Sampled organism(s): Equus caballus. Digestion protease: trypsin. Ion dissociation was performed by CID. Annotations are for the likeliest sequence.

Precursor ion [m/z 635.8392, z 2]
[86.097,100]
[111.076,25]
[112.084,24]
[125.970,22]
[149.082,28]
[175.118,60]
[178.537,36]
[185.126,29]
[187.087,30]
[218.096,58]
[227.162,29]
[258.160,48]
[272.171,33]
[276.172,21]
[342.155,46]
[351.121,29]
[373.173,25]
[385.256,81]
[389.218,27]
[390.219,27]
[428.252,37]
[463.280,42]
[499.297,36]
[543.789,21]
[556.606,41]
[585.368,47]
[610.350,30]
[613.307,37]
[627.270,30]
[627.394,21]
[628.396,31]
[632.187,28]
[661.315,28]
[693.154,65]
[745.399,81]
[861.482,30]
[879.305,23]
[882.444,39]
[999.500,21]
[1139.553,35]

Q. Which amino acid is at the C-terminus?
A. R, that is, arginine.

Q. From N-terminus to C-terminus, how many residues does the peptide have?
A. It has 11 residues.

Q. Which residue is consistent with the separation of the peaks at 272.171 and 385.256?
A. The gap is 113.085, which matches leucine or isoleucine (L/I), residue mass 113.084.

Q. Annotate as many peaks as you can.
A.
y(1) +R 175.118
y(2) +P 272.171
y(3) +L 385.256
y(5) +SL 585.368
y(6) +C[Carbamidomethyl] 745.399
y(7) +H 882.444
b(2) +LA 185.126
b(4) +FG 389.218
b(9) 999.500
y(10)-18 1139.553
int FGH 342.155
imm. L/I 86.097

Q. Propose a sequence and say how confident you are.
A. LAFGHC[Carbamidomethyl]SLLPR
Confidence: very high, 99%

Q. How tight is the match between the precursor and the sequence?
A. The computed m/z is 635.8399; the error is therefore -1.1 ppm.

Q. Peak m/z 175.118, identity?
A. It is y(1) at m/z 175.118: the last residue (R), charge 1+.

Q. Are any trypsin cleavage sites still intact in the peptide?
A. There are none.

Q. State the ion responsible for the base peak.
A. Assignment for m/z 86.097: imm. L/I, i.e. the immonium ion of leucine or isoleucine.